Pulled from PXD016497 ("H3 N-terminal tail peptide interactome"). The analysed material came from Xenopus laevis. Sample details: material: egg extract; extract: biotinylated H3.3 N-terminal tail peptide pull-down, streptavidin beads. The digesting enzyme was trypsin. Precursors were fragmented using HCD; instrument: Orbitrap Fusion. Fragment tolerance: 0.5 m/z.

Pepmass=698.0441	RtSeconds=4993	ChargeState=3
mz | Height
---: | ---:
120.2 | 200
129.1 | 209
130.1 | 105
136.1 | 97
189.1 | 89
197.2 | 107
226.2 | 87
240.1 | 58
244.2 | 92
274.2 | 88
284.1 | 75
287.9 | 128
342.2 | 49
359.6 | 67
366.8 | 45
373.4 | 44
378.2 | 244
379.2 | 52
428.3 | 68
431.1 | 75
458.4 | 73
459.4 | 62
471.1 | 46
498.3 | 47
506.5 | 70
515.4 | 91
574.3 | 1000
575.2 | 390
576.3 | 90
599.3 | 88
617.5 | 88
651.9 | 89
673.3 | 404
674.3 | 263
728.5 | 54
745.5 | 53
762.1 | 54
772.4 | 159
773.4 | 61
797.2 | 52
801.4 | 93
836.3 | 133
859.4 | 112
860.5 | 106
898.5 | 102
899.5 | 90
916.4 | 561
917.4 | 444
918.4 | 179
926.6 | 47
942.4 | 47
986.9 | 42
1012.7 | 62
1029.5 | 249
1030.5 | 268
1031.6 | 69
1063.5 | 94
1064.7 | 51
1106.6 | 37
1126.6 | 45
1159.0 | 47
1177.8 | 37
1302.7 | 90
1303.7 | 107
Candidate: TSLEKELDLFGSVVPVSGSK, probability 99%
Calculated monoisotopic mass: 2091.1100 Da; Share of listed intensity explained: 57%; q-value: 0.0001; Residues whose order the peaks leave open: T1-S2, L3-E4, K5-L7, D8-L9, F10-G11, P15-V16, S17-K20
Interpreted peaks: 574.3: y6 | 916.4: b8 or y10 | 673.3: y7 | 575.2: y6 isotope | 1029.5: b9 | 378.2: y4 | 129.1: y1-H2O | 120.2: F immonium | 772.4: y8 | 287.9: y6^2+ | 859.4: y9 | 898.5: y10-H2O or b8-H2O | 1063.5: y11 | 801.4: b7 | 515.4: b9^2+ | 1302.7: b12-H2O | 189.1: b2 | 651.9: b12-H2O^2+ | 617.5: b11^2+ | 274.2: a3 or y3-NH3 | 431.1: b4 | 284.1: b3-H2O | 773.4: y8 isotope | 379.2: y4 isotope | 986.9: y19-H2O^2+